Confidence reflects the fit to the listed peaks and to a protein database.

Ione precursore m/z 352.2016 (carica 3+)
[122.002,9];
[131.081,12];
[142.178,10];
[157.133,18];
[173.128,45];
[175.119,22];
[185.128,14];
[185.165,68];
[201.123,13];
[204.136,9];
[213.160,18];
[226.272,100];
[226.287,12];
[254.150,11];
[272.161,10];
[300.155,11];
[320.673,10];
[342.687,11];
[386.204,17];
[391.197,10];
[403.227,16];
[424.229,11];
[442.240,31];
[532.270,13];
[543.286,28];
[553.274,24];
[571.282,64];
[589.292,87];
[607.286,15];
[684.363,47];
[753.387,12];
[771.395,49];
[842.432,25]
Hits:
#1 VLASLEGHTK | confident
Elemental formula: C46H79N13O15; Monoisotopic mass: 1053.5819 Da; Explained intensity: 59%; Bond coverage: 5 of 9; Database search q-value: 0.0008; Protein: Pre-mRNA-processing factor 19 (CHLRE_02g073650v5, A8I9S6); Protein positions: 247-256; Protein's organism: Chlamydomonas reinhardtii; Neutral mass: 1053.583 Da; Residues whose order the peaks leave open: V1-L2, G7-K10
What each peak is:
a_2	185.165
y_5	571.282
y_7	771.395
y_6	684.363
SL-CO internal	173.128
y_4	442.240
y_8	842.432
y_5-H2O	553.274
LA-CO internal	157.133
b_2	213.160
y_7 2+	386.204
LA internal	185.128
SL internal	201.123
y_7-H2O	753.387
y_4-H2O	424.229
LAS-H2O internal	254.150
y_6 2+	342.687
LEG internal	300.155
LAS internal	272.161

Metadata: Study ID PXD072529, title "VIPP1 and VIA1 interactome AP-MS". The study covers Synechocystis sp. PCC 6803 and Chlamydomonas reinhardtii. Conditions of this sample: extract: co-immunoprecipitation eluate, in-gel trypsin digest. Proteolytic enzyme: trypsin. Dissociation method: HCD.